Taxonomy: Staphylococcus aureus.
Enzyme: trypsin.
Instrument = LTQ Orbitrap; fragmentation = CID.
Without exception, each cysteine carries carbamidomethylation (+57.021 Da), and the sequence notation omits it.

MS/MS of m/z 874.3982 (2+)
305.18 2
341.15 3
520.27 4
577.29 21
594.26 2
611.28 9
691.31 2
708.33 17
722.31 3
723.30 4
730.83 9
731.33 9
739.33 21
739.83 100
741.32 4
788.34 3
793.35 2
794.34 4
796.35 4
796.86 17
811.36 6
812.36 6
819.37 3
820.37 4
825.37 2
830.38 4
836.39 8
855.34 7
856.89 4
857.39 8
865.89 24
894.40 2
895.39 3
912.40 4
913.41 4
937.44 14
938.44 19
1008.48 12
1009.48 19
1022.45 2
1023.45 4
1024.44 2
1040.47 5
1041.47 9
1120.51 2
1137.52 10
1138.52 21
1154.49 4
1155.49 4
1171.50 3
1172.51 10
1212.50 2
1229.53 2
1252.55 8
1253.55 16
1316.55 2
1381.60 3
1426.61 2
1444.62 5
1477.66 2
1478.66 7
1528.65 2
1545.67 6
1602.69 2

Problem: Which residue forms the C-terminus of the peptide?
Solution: K, that is, lysine.

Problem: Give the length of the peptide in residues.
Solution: 17 residues.

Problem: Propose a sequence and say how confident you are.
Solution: VGNPQDEATQMGSQTGK, 99%

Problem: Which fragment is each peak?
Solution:
y6: 577.29
y14^2: 739.33
y7: 708.33
y9: 937.44
y10: 1008.48
y11: 1137.52
b6: 611.28
y8: 836.39
y12: 1252.55
b8: 811.36
b10: 1040.47
y5: 520.27
b7-17: 723.30
b9+i: 913.41
y15^2: 796.35
b8-17: 794.34
b9: 912.40
b11: 1171.50
b7-18: 722.31
int. PQD: 341.15
y8-17: 819.37
y7-17: 691.31
y3: 305.18
b10-18: 1022.45
y14: 1477.66
b8-18: 793.35
b9-18: 894.40